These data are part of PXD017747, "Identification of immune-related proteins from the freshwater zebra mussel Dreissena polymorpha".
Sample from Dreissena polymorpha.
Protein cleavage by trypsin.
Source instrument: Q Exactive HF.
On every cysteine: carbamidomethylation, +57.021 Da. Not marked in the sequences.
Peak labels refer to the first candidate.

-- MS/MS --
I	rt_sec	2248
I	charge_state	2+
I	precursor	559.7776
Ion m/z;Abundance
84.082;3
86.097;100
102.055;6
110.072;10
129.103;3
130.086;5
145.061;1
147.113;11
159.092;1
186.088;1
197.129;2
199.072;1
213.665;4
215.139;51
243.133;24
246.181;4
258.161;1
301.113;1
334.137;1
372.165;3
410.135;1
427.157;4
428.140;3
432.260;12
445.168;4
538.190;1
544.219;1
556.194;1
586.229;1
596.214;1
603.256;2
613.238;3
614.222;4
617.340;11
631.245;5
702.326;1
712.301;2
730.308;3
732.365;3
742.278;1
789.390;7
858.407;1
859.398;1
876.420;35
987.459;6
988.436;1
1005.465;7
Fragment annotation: 147.113 [y1] | 246.181 [y2] | 432.260 [y3] | 617.340 [y5] | 732.365 [y6] | 789.390 [y7] | 876.420 [y8] | 1005.465 [y9] | 243.133 [b2] | 129.103 [y1-H2O] | 130.086 [y1-NH3] | 858.407 [y8-H2O] | 859.398 [y8-NH3] | 987.459 [y9-H2O] | 988.436 [y9-NH3] | 215.139 [a2] | 145.061 [int(SG)] | 186.088 [int(GQ)] | 301.113 [int(DGQ)] | 372.165 [int(GQW)] | 84.082 [imm. K-NH3] | 86.097 [imm. L/I] | 102.055 [imm. E] | 159.092 [imm. W]
Candidates, best first: {"IESGDGQWVK": 0.99}
Molecular formula: C49H75N13O17; Calculated monoisotopic mass: 1117.5404 Da; Matched intensity: 83%; Backbone bonds with an ion: 8 of 9; Observed mass: 1117.541 Da; Stretches of unproven order: G6-Q7